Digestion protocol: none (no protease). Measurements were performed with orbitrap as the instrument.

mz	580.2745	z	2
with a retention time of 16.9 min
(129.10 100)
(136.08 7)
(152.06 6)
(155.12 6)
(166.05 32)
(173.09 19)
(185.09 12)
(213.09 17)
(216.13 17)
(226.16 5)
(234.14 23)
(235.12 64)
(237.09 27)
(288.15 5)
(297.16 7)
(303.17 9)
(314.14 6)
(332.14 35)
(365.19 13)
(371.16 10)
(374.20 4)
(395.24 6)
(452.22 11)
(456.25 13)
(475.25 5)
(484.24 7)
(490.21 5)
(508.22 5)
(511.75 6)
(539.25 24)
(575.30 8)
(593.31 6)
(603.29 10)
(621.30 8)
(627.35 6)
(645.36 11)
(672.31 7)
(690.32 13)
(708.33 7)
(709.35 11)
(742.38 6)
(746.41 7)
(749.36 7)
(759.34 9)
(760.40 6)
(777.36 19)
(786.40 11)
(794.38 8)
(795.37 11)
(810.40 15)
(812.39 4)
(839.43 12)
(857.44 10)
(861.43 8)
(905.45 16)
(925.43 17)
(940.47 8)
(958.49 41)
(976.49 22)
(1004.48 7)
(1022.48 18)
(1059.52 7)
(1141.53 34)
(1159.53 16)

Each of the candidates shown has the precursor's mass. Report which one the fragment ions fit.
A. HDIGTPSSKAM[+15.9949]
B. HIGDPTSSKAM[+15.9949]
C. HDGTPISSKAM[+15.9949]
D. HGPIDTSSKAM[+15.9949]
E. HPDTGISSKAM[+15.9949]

Option E.

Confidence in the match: 99%
Assigned peaks: y1 (166.05); y2-64 (173.09); internal PD-28 (185.09); internal PD (213.09); internal SK (216.13); b2 (235.12); y2 (237.09); internal SSK (303.17); internal PDT (314.14); b3-18 (332.14); y3 (365.19); internal PDTG (371.16); internal SSKA (374.20); y4 (452.22); y5-64 (475.25); internal PDTGI (484.24); b5-18 (490.21); b5 (508.22); y10^2+ (511.75); y5 (539.25); a6 (593.31); b6-18 (603.29); b6 (621.30); y7-64 (645.36); b7-18 (690.32); b7 (708.33); y7 (709.35); y8-64 (746.41); b8-18 (777.36); b8 (795.37); y8 (810.40); y9-64 (861.43); b9-18 (905.45); y9 (925.43); y10-64 (958.49); b10-18 (976.49); y10-18 (1004.48); y10 (1022.48)